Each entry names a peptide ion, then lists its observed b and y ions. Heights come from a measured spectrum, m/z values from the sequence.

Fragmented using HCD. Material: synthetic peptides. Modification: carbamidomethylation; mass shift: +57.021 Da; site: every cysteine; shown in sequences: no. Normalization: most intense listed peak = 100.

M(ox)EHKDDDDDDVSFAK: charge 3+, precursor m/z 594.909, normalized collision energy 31
147.1128 58 y1
218.1499 43 y2
277.0853 8 b2
329.1367 9 b5(2+)
365.2183 14 y3
386.6501 19 b6(2+)
414.1442 10 b3
444.1636 26 b7(2+)
452.2504 100 y4
501.6771 28 b8(2+)
551.3188 49 y5
559.1906 41 b9(2+)
616.7040 63 b10(2+)
666.2382 14 b11(2+)
666.3457 60 y6
685.2913 13 y12(2+)
709.7543 9 b12(2+)
753.8208 43 y13(2+)
772.2930 10 b6
781.3727 48 y7
896.3996 29 y8
1011.4266 13 y9
1232.4008 13 b10
1241.4805 7 y11

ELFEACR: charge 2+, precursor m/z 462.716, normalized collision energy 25
175.1190 8 y1
243.1339 22 b2
335.1496 20 y2
341.6525 48 y5(2+)
390.2024 2 b3
398.1945 3 y6(2+)
406.1867 87 y3
535.2293 84 y4
682.2977 100 y5
795.3818 3 y6

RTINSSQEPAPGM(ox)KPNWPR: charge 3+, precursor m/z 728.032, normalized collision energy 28
272.1717 9 y2
458.7278 23 b8(2+)
485.2831 5 b4
507.2542 14 b9(2+)
542.7727 5 b10(2+)
549.7793 100 y9(2+)
572.3151 9 b5
633.8242 50 y11(2+)
659.3471 14 b6
669.3467 41 y5
787.4057 27 b7
797.4417 9 y6
916.4483 95 b8
1001.4985 9 y8
1084.5382 73 b10
1098.5513 50 y9
1169.5884 9 y10
1266.6412 18 y11

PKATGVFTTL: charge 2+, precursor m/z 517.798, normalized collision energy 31
132.1019 35 y1
226.1550 24 b2
233.1496 100 y2
297.1921 11 b3
334.1973 9 y3
398.2398 8 b4
401.7265 6 b8(2+)
455.2613 7 b5
481.2657 4 y4
554.3297 52 b6
701.3981 47 b7
738.4033 4 y7
802.4457 46 b8
903.4935 23 b9
937.5353 2 y9

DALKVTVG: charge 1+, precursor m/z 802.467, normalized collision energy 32
175.1077 4 y2
187.0713 19 b2
300.1554 34 b3
428.2504 22 b4
503.3188 16 y5
527.3188 100 b5
616.4028 3 y6
628.3665 37 b6
727.4349 17 b7

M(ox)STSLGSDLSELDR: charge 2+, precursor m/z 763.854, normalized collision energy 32
175.1190 28 y1
235.0747 40 b2
290.1459 3 y2
336.1224 8 b3
403.2299 9 y3
423.1544 4 b4
532.2725 5 y4
619.3046 13 y5
732.3887 24 y6
847.4156 15 y7
934.4476 20 y8
991.4691 100 y9
1104.5531 29 y10
1191.5852 41 y11
1292.6328 20 y12
1379.6649 6 y13